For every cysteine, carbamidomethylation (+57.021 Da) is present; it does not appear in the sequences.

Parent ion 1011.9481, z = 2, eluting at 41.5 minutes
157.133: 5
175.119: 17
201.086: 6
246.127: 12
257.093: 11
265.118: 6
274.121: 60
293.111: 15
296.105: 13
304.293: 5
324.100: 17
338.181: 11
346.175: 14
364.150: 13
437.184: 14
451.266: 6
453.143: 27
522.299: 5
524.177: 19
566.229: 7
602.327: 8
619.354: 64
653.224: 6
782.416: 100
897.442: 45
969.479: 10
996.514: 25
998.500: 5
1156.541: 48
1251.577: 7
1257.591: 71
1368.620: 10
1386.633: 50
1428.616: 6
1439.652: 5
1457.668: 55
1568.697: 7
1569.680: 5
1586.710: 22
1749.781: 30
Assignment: ICYEAETCVDYPALYR
Confidence: 99%
Mods: only the fixed ones | Elemental formula: C89H131N21O29S2 | Precursor mass error: -2.3 ppm | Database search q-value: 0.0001 | Order taken from the database: I1-C2
Peaks accounted for:
175.119: y1 +R
338.181: y2 +Y
451.266: y3 +L
522.299: y4 +A
619.354: y5 +P
782.416: y6 +Y
897.442: y7 +D
996.514: y8 +V
1156.541: y9 +C
1257.591: y10 +T
1386.633: y11 +E
1457.668: y12 +A
1586.710: y13 +E
1749.781: y14 +Y
274.121: b2 +IC
437.184: b3 +Y
566.229: b4 +E
602.327: y5-NH3
1368.620: y11-H2O
1439.652: y12-H2O
1568.697: y13-H2O
1569.680: y13-NH3
246.127: a2
201.086: internal EA
265.118: internal YE-CO
293.111: internal YE
296.105: internal CY-CO
324.100: internal CY
364.150: internal YEA
453.143: internal CYE
524.177: internal CYEA

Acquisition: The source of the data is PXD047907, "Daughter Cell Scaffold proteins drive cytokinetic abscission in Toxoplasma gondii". Species sampled: Toxoplasma gondii GT1. The sample: material: tachyzoites. enzyme=trypsin. The data come from Q Exactive.